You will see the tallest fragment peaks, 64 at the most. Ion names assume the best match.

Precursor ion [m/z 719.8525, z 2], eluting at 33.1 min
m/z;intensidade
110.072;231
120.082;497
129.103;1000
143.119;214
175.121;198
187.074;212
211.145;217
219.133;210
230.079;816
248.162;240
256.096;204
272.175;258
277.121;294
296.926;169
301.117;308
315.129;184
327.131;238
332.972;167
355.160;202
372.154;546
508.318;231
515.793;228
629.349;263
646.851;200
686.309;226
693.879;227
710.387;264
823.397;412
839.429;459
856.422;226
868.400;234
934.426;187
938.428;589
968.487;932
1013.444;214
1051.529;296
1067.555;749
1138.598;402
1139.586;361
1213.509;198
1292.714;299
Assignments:
- y2+, 248.162
- y4+, 508.318
- y6+, 710.387
- y7+, 839.429
- y8+, 968.487
- y9+, 1067.555
- y10+, 1138.598
- b3+, 230.079
- b4+, 301.117
- b5+, 372.154
- y1-H2O+, 129.103
- int(DA), 187.074
- imm. F, 120.082
Assignment: GGDAAVEEAMFLTK
Conf.: 0.99
Competing matches: none
Modified residues: none
Elemental formula: C62H99N15O22S
Monoisotopic mass: 1437.6810 Da
Error: +6.6 ppm
Matched intensity: 49%
From protein: Thioredoxin reductase (SAMN02745219_00932, A0A1M6DIU9)
Location: 149-162
Specificity: one end was not made by the enzyme
Stretches of unproven order: G1-D3, A9-M10, F11-L12, T13-K14

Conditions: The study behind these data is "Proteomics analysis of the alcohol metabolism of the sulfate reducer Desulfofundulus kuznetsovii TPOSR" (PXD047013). Sample from Desulfofundulus sp. TPOSR. Conditions of this sample: strain: TPOSR (DSM 110707); genome: GCF_011393055.1; material: cells; time: mid-exponential phase. The digesting enzyme was trypsin. Mass spectrometer Orbitrap Exploris 480, fragmentation HCD.